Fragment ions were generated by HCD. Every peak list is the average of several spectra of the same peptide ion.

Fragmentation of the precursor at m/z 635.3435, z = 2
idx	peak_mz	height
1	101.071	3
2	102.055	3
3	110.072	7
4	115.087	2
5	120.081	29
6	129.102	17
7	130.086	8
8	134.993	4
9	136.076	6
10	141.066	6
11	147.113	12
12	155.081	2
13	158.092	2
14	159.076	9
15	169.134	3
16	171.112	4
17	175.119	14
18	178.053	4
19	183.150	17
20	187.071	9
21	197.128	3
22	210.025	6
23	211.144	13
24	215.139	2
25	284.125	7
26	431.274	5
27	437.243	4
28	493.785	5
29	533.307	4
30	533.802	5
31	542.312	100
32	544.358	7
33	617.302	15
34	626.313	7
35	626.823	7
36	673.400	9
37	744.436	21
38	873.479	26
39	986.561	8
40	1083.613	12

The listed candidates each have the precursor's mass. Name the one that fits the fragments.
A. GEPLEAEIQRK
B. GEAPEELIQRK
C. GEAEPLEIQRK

Answer: A
The matched b and y ions number 13 for A, 6 for B and 7 for C.

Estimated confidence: very high
Peak annotations:
  101.071 immonium Q
  102.055 immonium E
  129.102 y1-H2O
  130.086 y1-NH3
  147.113 y1
  159.076 a2
  183.150 int. PL-CO
  187.071 b2
  211.144 int. PL
  284.125 b3
  431.274 y3
  437.243 y7++
  493.785 y8++
  533.307 y9-H2O++
  533.802 y9-NH3++
  542.312 y9++
  544.358 y4
  673.400 y5
  744.436 y6
  873.479 y7
  986.561 y8
  1083.613 y9